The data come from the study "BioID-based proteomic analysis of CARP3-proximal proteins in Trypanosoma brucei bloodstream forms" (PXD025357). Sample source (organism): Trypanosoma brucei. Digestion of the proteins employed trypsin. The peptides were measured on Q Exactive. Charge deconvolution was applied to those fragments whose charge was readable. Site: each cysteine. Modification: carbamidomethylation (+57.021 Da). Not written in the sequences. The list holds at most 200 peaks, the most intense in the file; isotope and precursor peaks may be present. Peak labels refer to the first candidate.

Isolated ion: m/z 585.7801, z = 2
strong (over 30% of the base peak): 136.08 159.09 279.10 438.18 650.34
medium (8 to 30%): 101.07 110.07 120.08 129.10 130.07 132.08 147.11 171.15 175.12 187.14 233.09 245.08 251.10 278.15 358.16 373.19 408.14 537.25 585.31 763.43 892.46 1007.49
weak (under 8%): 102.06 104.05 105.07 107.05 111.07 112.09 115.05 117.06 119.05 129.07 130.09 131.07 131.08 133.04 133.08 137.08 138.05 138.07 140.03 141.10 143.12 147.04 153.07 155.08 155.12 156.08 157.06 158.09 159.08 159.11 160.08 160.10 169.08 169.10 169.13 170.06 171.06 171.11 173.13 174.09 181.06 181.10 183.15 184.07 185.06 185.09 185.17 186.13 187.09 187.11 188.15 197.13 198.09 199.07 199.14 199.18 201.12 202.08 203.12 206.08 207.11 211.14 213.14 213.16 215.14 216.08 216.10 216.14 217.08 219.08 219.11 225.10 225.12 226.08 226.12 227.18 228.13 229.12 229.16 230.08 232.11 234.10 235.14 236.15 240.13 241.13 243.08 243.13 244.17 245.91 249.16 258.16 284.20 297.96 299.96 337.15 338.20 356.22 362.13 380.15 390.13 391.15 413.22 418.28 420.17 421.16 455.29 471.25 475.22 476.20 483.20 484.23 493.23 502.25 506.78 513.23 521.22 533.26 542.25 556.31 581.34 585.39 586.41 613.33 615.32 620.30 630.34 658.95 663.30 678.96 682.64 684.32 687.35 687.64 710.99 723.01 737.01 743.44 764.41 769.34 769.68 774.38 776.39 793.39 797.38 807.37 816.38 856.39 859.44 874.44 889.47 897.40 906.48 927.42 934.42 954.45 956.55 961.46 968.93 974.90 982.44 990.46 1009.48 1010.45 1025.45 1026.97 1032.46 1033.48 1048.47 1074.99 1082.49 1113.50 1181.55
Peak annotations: 136.08 is imm Y, 438.18 is y3, 279.10 is b2, 650.34 is y5, 537.25 is y4, 251.10 is a2, 408.14 is b3, 892.46 is y7, 1007.49 is y8, 129.10 is y1-H2O, 763.43 is y6, 147.11 is y1, 373.19 is internal LVC, 245.08 is internal DE, 358.16 is internal DEI, 278.15 is y2, 215.14 is internal EI-CO, 199.18 is internal IL-CO, 137.08 is imm Y isotope, 130.09 is y1-NH3, 102.06 is imm E, 243.13 is internal EI, 133.04 is imm C(cam), 185.17 is internal LV-CO, 213.16 is internal LV, 227.18 is internal IL, 471.25 is internal DEIL, 104.05 is imm M, 356.22 is internal EIL, 493.23 is a4, 521.22 is b4, 420.17 is y3-H2O, 390.13 is b3-H2O, 421.16 is y3-NH3, 380.15 is a3, 225.12 is internal EI-H2O, 217.08 is internal DE-CO, 455.29 is internal EILV, 990.46 is y8-NH3, 391.15 is internal VCM
Best candidate: YDEILVCMK
Reliability: 0.99
Modifications: only the fixed ones
Cleavages seen: 8 of 8
Residues the ladder does not order: none